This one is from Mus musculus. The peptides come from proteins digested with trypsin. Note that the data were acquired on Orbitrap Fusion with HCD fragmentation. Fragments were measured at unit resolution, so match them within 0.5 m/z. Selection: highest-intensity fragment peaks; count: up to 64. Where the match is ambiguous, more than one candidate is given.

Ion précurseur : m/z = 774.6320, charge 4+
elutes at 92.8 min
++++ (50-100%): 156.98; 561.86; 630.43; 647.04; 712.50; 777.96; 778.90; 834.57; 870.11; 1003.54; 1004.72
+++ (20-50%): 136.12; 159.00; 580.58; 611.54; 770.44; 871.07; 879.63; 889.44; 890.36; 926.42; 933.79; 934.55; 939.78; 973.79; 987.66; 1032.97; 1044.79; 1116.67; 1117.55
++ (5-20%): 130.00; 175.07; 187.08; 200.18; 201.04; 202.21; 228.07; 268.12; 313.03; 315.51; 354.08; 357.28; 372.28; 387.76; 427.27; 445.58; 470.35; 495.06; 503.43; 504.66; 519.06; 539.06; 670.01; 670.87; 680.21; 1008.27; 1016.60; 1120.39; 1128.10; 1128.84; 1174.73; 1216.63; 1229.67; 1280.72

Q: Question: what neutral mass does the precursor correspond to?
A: With 1.00728 as the proton mass, (m/z − 1.00728) × 4 = 3094.499 Da.

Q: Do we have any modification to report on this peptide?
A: The answer is no.

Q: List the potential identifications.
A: TDHSTTIDHNVAMMLAQLINDGSPMVRK [99%]

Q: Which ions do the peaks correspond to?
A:
b3 354.08
y7++ 387.76
b9++ 504.66
b10++ 561.86
b16+++ 580.58
b11++ 611.54
y5 630.43
b12++ 647.04
b13++ 712.50
parent-H2O++++ 770.44
b14++ 777.96
b15++ 834.57
b16++ 870.11
y8 889.44
b17++ 933.79
y18++ 987.66
y9 1003.54
y19++ 1044.79
y10 1116.67
y10 13C 1117.55
y11 1229.67

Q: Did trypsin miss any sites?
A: 1, located after R27.

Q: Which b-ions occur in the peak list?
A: b3, b9, b10, b11, b12, b13, b14, b15, b16 and b17.

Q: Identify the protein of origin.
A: Regulatory-associated protein of mTOR (Rptor, Q8K4Q0), residues 634 to 661.

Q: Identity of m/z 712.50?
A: m/z 712.50 is identified as b13++, representing the first 13 residues (TDHSTTIDHNVAM), charge 2+.